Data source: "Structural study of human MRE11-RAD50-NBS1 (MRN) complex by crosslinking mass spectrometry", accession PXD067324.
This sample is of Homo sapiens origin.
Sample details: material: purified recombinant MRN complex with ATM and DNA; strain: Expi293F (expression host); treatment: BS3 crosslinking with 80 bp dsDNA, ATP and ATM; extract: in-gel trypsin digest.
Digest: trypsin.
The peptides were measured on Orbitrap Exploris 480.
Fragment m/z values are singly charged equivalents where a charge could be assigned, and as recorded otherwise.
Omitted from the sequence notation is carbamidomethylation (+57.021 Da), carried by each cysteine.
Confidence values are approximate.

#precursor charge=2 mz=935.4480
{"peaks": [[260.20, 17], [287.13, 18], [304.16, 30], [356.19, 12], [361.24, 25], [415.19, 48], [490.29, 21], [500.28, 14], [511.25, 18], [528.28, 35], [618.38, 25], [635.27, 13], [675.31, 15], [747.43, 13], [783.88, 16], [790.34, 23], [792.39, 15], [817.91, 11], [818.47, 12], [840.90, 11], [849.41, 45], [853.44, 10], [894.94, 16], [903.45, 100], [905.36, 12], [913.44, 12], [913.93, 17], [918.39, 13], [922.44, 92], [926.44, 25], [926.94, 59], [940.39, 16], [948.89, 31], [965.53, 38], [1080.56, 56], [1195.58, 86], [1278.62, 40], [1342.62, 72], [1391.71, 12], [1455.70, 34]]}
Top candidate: TANQLM[Oxidation]N[Deamidated]DFAEKETLK, probability 99%
Molecular formula: C79H128N20O30S; Monoisotopic mass: 1868.8826 Da; Bonds covered: 13 of 15; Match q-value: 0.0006; Organism: Homo sapiens
Explained peaks: y2 260.20, b3 287.13, internal NQL 356.19, y3 361.24, b4 415.19, y4 490.29, a5 500.28, b5-NH3 511.25, b5 528.28, y5 618.38, b6 675.31, y6 747.43, y13-NH3++ 783.88, b7 790.34, y13++ 792.39, y7 818.47, y14-NH3++ 840.90, y14++ 849.41, prec-CH4SO++ 903.45, b8 905.36, prec-H2O++ 926.44, prec-NH3++ 926.94, y8 965.53, y9 1080.56, y10 1195.58, y11-CH4SO 1278.62, y11 1342.62, y12-CH4SO 1391.71, y12 1455.70